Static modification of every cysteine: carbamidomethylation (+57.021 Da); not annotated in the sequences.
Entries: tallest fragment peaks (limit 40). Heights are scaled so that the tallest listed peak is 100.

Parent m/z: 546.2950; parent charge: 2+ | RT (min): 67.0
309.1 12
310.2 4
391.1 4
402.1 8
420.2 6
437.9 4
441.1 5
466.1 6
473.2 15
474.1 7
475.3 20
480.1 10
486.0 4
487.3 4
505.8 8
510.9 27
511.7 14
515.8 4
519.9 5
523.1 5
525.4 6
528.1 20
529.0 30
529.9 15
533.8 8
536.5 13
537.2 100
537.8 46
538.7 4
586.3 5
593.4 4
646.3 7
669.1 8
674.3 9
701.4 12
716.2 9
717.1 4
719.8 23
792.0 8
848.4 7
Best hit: AATFDIANIR (confidence 99%)
Calculated mass: 1090.5771 Da
Precursor mass error: -1.5 ppm
Matched intensity: 39%
Cleavages seen: 7 of 9
Neutral mass: 1090.575 Da
Stretches of unproven order: N8-R10
Identified fragments: b4 (391.1) | y3 (402.1) | y4 (473.2) | y8^2+ (475.3) | y9^2+ (510.9) | parent-18^2+ (537.2) | y5 (586.3) | y6 (701.4) | y7 (848.4)

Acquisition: Derived from Pieris rapae rapae. The study characterizes the sperm proteome of the Cabbage White butterfly, comparing fertilizing eupyrene sperm with anucleate apyrene sperm. Sperm morphs were separated by panning from wild-caught adult males, pooled three males per biological replicate (six per morph), and analyzed label-free with technical replicates. Sample conditions: health: wild-caught adult male. Enzymatic digestion was performed using trypsin. Tandem mass spectra were obtained on Orbitrap Fusion Lumos by means of CID fragmentation. Fragment masses are of low resolution, good to about 0.5 m/z.